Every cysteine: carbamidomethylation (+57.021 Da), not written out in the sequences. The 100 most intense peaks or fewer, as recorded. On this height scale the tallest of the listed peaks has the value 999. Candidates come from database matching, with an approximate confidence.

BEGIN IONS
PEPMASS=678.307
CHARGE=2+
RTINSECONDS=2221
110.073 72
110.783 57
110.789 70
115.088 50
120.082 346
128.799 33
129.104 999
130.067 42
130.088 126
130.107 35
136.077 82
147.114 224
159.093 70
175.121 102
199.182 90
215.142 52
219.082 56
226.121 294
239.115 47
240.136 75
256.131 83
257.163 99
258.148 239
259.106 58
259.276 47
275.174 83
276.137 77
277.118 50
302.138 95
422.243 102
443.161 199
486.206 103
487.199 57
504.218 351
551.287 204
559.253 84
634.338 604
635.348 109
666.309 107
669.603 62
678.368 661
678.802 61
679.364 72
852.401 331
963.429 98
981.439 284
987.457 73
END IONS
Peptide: MDKEWDEFQK
Estimated confidence: 0.99
PTMs: none | Formula: C60H86N14O20S | Share of listed intensity explained: 55% | Protein match: Zinc finger protein 830 (ZNF830, Q96NB3) | Location: 270-279 | Organism: Homo sapiens | Measured neutral mass: 1354.599 Da | Residues whose order the peaks leave open: M1-K3
Peak assignments: 129.104 = y1-H2O, 504.218 = b4, 120.082 = F immonium, 852.401 = y6, 981.439 = y7, 258.148 = y2-NH3, 147.114 = y1, 551.287 = y4, 130.088 = y1-NH3, 666.309 = y5, 486.206 = b4-H2O, 422.243 = y3, 257.163 = y2-H2O, 963.429 = y7-H2O, 559.253 = internal-DKEW, 275.174 = y2, 276.137 = internal-FQ, 159.093 = W immonium, 219.082 = a2, 130.107 = y1-H2O M+1

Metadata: Derived from Homo sapiens. The fragmentation method was HCD.